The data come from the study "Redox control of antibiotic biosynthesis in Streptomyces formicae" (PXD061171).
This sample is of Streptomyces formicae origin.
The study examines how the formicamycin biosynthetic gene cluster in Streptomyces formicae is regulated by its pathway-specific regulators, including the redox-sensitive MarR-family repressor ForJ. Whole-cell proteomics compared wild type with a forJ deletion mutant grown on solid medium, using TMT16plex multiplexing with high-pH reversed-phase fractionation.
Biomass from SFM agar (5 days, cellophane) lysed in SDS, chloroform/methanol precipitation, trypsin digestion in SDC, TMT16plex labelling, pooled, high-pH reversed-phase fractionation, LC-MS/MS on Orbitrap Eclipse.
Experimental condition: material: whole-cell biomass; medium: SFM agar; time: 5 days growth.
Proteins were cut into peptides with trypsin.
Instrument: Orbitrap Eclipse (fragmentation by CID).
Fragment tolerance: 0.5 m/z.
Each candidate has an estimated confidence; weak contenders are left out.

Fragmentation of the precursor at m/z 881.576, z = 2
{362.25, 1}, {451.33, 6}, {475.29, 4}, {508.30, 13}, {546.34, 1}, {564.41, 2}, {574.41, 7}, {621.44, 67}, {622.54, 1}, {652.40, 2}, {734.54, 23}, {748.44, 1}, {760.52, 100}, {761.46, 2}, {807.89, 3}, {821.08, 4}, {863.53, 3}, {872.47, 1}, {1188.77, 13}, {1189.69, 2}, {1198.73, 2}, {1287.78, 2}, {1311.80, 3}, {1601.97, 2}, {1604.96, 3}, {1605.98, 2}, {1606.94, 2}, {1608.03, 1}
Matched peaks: b1 at 362.25 | y1 at 451.33 | b2 at 475.29 | y2 at 564.41 | b3 at 574.41 | y4 at 748.44 | y8 at 1188.77 | y8 iso1 at 1189.69 | b9 at 1198.73 | b10 at 1311.80
Candidate sequences:
  [TMTpro]-GLVPLTEALLK[TMTpro] [85%]
  another sequence or form [15%]
Molecular formula: C70[13C]14H146N14[15N]4O21
Monoisotopic mass: 1761.1261 Da
Bond coverage: 6 of 10
Species: Streptomyces formicae
Precursor neutral mass: 1761.137 Da
Stretches of unproven order: P4-E7, A8-L9